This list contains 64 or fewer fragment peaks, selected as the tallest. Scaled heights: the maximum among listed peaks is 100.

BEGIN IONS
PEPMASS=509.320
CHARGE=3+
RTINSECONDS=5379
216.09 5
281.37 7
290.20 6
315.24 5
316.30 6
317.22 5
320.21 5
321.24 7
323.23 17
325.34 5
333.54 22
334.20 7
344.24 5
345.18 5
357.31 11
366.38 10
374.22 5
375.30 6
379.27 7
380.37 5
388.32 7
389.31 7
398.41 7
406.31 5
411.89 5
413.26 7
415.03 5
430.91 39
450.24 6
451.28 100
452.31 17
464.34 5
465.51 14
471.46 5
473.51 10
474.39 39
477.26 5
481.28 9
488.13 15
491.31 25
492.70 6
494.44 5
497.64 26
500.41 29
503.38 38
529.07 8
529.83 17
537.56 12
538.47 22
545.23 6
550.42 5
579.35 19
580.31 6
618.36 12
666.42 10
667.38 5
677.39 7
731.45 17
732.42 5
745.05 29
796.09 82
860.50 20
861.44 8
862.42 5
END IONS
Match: (tmtpro)-VITIESQK(tmtpro)
Probability: 98%
Mods: a TMTpro tag on the N-terminus and a TMTpro tag on K8
Molecular formula: C56[13C]14H122N12[15N]4O20
Backbone bonds with an ion: 5 of 7
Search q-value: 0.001
Protein match: Histone-lysine N-methyltransferase SETD1A (SETD1A, O15047)
Residues: 1657-1664
Organism: Homo sapiens
Stretches of unproven order: V1-T3
Assigned peaks: 451.28 [y1+], 579.35 [y2+], 666.42 [y3+], 618.36 [b3+], 731.45 [b4+], 366.38 [b4++], 860.50 [b5+], 430.91 [b5++], 474.39 [b6++], 538.47 [b7++], 357.31 [b4-H2O++], 465.51 [b6-H2O++], 503.38 [prec-H2O+++], 452.31 [y1+ iso1], 580.31 [y2+ iso1], 667.38 [y3+ iso1], 732.42 [b4+ iso1], 861.44 [b5+ iso1]

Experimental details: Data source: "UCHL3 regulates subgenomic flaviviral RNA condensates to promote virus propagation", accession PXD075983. The sample was prepared from Homo sapiens. Biotin-labelled proteins captured on streptavidin magnetic beads, eluted by boiling, digested, TMT labelled, peptides fractionated; LC-MS/MS on Q Exactive Orbitrap. Sample details: strain: HEK293; material: streptavidin pulldown of cell lysate; extract: biotinylated proteins (BASU proximity labelling, streptavidin enrichment); mixed conditions: ZIKV sfRNA-BoxB or control RNA motif, Zika virus or mock infection. Enzyme: trypsin. Data were collected with CID fragmentation on Q Exactive HF. Fragment tolerance: 0.5 m/z.